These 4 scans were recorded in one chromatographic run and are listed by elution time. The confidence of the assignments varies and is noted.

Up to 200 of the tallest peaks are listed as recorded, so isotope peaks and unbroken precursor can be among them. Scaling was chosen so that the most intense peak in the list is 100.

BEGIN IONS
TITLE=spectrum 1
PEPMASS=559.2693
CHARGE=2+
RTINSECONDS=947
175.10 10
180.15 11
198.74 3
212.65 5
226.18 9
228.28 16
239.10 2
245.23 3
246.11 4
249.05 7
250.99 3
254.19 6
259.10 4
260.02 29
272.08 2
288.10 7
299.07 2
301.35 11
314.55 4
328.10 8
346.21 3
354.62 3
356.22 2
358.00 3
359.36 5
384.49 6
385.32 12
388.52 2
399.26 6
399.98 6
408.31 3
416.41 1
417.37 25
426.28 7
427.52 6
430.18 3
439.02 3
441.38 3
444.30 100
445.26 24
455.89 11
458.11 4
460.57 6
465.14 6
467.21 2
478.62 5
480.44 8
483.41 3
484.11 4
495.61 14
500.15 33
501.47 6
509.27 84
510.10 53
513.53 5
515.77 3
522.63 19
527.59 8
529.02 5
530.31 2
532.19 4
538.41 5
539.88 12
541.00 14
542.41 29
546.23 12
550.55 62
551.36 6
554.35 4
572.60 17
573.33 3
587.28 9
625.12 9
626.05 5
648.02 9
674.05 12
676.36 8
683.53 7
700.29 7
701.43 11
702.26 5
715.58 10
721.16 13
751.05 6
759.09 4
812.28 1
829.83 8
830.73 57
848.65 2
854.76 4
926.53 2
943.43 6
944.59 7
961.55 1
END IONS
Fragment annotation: y1 +R = 175.10, y4 +PGD = 444.30, y5 +K = 572.60, y6 +E = 701.43, y7 +E = 830.73, b2 +C[+71.0371]L = 288.10, b3 +E = 417.37, b4 +E = 546.23, y4-H2O = 426.28, y5-H2O = 554.35, b3-H2O = 399.26, a2 = 260.02, prec-H2O^2 = 550.55, y4 iso1 = 445.26, y6 iso1 = 702.26
Peptide candidates:
- C[+71.0371]LEEKPGDR (fair)

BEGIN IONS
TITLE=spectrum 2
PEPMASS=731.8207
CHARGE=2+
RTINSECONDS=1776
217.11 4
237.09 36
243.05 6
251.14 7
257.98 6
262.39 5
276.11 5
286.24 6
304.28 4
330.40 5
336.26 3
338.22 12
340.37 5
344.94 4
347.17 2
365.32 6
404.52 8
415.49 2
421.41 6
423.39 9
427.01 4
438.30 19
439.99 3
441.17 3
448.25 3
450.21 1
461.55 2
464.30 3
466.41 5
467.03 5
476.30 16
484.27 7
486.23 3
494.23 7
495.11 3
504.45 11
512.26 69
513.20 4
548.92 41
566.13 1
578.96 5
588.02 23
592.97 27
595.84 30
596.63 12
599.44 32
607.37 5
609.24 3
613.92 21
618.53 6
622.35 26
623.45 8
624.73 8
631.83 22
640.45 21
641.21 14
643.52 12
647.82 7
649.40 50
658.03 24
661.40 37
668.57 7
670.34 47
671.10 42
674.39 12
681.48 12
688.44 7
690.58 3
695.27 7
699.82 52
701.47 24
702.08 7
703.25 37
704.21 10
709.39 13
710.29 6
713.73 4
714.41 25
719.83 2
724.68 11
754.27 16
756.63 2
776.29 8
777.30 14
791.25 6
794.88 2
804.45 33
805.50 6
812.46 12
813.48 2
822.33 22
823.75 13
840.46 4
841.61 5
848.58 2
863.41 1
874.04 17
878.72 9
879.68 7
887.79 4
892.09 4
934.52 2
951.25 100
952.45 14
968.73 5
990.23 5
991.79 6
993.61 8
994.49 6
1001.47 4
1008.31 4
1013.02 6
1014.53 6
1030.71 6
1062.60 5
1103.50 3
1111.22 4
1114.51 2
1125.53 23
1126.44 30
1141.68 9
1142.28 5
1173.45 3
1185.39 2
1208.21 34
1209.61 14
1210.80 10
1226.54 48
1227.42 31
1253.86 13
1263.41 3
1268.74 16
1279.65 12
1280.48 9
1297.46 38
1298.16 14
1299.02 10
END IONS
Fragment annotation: y2 +AM[+15.9949] = 237.09, y3 +T = 338.22, y4 +C[+71.0371] = 512.26, y6 +LE = 754.27, y10 = 1141.68, b4 = 450.21, b6 +GD = 622.35, b7 +S = 709.39, b8 +L = 822.33, b9 +E = 951.25, b10 +C[+71.0371] = 1125.53, b11 +T = 1226.54, b11^2 = 613.92, b12 +A = 1297.46, b12^2 = 649.40, y4-H2O = 494.23, b3-H2O = 304.28, b8-H2O = 804.45, b9-NH3 = 934.52, b11-NH3 = 1209.61, b12-H2O = 1279.65, y4-H2O iso1 = 495.11, y4 iso1 = 513.20, b6 iso1 = 623.45, b7 iso1 = 710.29, b11-NH3 iso1 = 1210.80, b11 iso1 = 1227.42, b12-H2O iso1 = 1280.48
Peptide candidates:
- ALHQGDSLEC[+71.0371]TAM[+15.9949] (good)

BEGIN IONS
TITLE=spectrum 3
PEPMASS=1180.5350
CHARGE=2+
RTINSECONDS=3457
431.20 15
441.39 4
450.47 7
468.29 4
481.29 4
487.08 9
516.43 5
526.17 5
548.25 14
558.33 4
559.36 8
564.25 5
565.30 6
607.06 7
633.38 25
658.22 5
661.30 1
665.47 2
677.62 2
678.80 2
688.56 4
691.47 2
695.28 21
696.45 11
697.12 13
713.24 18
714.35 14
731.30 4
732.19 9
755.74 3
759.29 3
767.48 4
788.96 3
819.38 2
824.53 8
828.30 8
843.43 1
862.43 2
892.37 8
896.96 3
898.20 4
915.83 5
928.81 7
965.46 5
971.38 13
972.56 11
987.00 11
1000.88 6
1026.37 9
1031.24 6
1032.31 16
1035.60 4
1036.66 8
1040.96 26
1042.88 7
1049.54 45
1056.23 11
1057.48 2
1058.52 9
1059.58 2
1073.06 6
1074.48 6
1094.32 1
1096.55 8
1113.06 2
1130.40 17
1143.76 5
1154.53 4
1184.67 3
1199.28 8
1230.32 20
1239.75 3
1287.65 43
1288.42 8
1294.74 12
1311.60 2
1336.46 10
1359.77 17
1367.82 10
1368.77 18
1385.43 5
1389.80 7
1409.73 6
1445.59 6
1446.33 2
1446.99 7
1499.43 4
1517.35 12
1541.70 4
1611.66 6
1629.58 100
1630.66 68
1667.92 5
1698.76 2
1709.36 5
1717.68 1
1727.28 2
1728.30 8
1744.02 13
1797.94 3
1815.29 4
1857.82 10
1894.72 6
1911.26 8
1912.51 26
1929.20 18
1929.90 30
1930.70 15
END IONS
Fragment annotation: y4 = 431.20, y6 +SD = 633.38, y8 +PL = 843.43, y9 +K = 971.38, y12 +SGD = 1230.32, y13 +G = 1287.65, y15 +SA = 1445.59, y17 +PS = 1629.58, y22^2 = 1058.52, b7 = 731.30, b8 +P = 828.30, b12 = 1130.40, b16 = 1517.35, b20 = 1929.90, y17-H2O = 1611.66, b5-NH3 = 487.08, b7-H2O = 713.24, b9-NH3 = 898.20, b11-NH3 = 1056.23, b13-H2O = 1199.28, b16-H2O = 1499.43, b22^2 or y22-H2O^2 = 1049.54, y17 iso1 = 1630.66
Peptide candidates:
- EN[Deamidated]GSDNLPSSAGSGDKPLSDPAPF (good)
- ENGSDN[Deamidated]LPSSAGSGDKPLSDPAPF (speculative)
The fragments leave the site open.
Calculated monoisotopic mass: 2359.0452 Da

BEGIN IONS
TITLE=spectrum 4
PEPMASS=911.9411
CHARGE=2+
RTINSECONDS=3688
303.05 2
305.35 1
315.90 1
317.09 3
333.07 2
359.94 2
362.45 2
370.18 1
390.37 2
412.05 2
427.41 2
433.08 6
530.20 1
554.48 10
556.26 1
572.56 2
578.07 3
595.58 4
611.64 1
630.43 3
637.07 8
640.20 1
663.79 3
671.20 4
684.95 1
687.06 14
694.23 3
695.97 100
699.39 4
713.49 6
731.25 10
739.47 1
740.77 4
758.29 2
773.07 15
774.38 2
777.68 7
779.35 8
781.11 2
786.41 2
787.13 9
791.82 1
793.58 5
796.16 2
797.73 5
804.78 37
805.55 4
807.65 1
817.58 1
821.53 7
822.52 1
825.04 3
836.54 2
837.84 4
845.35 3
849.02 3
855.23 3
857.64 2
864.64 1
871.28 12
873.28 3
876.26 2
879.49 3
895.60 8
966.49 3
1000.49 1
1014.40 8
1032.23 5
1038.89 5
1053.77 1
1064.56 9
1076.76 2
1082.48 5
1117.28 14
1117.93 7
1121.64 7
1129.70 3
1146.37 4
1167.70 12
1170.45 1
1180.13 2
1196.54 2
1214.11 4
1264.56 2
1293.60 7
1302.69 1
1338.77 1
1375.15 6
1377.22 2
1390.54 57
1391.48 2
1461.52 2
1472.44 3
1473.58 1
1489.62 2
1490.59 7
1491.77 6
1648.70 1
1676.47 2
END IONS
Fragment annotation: y2 +WK = 333.07, y6 = 779.35, y9 +TSD = 1082.48, y11 +PN = 1293.60, y12 +P = 1390.54, y12^2 = 695.97, y13^2 +A = 731.25, y14^2 +F = 804.78, b4 = 433.08, b14 = 1490.59, y9-H2O = 1064.56, y12-H2O^2 = 687.06, b14 iso1 = 1491.77
Peptide candidates:
- TIFAPPNTSDM[Oxidation]EAVWK (firm)
Calculated monoisotopic mass: 1821.8607 Da
Specificity: one end was not made by the enzyme

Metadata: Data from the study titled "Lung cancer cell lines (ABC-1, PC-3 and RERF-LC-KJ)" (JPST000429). Sample organism: Homo sapiens. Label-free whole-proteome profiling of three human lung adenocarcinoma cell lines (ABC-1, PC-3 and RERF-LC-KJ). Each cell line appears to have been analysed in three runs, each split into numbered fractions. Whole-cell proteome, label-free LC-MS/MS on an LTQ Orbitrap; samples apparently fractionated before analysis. Sample details: strain: RERF-LC-KJ; material: cells; health: lung adenocarcinoma. The sample was digested using trypsin. These are CID spectra acquired on LTQ Orbitrap. Fragment masses are of low resolution, good to about 0.5 m/z.